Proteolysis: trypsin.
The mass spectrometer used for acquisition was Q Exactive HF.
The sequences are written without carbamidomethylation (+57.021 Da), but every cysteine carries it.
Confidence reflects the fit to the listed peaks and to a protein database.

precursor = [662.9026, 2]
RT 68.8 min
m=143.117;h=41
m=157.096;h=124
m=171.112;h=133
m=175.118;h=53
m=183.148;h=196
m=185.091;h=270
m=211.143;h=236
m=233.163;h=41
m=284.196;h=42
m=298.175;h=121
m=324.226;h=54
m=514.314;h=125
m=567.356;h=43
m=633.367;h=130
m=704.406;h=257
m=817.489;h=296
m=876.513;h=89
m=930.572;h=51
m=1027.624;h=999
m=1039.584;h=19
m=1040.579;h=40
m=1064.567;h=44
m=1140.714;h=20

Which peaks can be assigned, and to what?
m/z 1027.624: y9
m/z 817.489: y7
m/z 185.091: b2
m/z 704.406: y6
m/z 211.143: int. PL
m/z 183.148: int. PL-28
m/z 633.367: y5
m/z 514.314: y9^2+
m/z 157.096: a2
m/z 298.175: b3
m/z 324.226: int. LPL
m/z 175.118: y1
m/z 930.572: y8
m/z 1140.714: y10

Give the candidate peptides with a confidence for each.
1. SPLPLLAFTPLR	secure, 99%

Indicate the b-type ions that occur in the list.
b2 and b3.

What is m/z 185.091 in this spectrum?
m/z 185.091 corresponds to b2, i.e. the first 2 residues (SP), charge 1+.